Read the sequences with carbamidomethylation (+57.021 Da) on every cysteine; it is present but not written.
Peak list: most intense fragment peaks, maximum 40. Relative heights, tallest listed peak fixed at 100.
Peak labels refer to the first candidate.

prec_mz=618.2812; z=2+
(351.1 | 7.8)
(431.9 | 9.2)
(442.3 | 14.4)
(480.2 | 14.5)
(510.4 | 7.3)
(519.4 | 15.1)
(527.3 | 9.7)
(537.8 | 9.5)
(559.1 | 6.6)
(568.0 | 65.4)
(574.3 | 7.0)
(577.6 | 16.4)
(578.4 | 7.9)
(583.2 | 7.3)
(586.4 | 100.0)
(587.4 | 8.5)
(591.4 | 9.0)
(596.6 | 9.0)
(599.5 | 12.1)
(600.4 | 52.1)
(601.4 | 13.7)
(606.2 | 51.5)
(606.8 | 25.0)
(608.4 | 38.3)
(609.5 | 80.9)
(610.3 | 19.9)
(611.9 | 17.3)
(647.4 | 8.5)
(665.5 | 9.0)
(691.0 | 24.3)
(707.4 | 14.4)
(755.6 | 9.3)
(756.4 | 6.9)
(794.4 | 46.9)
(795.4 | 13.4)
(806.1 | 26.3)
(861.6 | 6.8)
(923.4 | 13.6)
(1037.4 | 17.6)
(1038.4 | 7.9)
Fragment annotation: {"351.1": "y3", "442.3": "b4", "480.2": "y4", "510.4": "y9-H2O²⁺", "519.4": "y9²⁺", "568.0": "y10²⁺", "608.4": "y5", "609.5": "p-H2O²⁺", "707.4": "y6", "756.4": "b7", "794.4": "y7", "795.4": "y7 13C", "923.4": "y8", "1037.4": "y9", "1038.4": "y9 13C"}
Best hit: TPNESVQEM(+15.99)GK, near certain
Molecular formula: C49H82N14O21S | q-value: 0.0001 | Observed mass: 1234.548 Da

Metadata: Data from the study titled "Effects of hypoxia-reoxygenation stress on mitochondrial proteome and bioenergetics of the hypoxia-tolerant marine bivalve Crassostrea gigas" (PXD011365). The sample was sourced from Magallana gigas. The sample: material: gill mitochondria; extract: phosphoprotein-enriched mitochondrial proteins. Protease for the digest: trypsin. MS2 resolution: low (0.5 m/z tolerance).